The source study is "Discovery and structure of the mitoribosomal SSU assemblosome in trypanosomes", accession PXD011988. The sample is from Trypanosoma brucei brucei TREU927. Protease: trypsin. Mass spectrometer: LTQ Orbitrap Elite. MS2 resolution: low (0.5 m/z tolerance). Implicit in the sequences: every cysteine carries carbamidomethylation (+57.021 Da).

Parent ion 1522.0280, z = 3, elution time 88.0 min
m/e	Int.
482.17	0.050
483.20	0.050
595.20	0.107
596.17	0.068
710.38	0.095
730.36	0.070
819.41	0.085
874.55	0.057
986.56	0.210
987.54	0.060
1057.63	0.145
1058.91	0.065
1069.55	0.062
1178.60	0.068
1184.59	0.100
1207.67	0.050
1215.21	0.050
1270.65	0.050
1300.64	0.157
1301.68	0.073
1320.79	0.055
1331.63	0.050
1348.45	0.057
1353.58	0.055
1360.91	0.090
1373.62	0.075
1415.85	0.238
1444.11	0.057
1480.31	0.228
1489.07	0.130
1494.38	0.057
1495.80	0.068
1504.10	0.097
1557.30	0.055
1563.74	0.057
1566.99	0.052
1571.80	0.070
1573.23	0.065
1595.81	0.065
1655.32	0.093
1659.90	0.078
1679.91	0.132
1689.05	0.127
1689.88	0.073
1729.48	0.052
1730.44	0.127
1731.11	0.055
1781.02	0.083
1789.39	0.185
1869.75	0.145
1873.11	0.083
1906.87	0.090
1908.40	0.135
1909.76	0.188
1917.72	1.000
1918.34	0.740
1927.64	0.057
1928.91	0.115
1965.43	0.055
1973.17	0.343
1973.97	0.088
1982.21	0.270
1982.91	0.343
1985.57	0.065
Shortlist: {"VSDTVVEPYNTTLSVHQLVEN[+0.9840]SDESMCIDNEALYDICFR": "55%", "VSDTVVEPYNTTLSVHQ[+0.9840]LVENSDESMCIDNEALYDICFR": "20%", "VSDTVVEPYNTTLSVHQLVENSDESMCIDNEALYDICFR picked at isotope +1": "5%", "none of these": "20%"}
Interpreted peaks, assuming the first: 482.17 = y_3 +CFR | 595.20 = y_4 +I | 710.38 = y_5 +D | 986.56 = y_7 +LY | 1057.63 = y_8 +A | 1300.64 = y_10 +NE | 1415.85 = y_11 +D | 1906.87 = y_15 | 1480.31 = y_24^2 | 1573.23 = y_26^2 +SV | 1731.11 = y_29^2 +TTL | 1869.75 = y_31^2 +YN | 1917.72 = y_32^2 +P | 1982.21 = y_33^2 +E | 1489.07 = y_38^3 | 730.36 = b_7 | 1207.67 = b_22^2 | 1985.57 = b_35^2 | 1320.79 = b_24-H2O^2 | 1781.02 = b_32-H2O^2 | 987.54 = y_7 iso1 | 1301.68 = y_10 iso1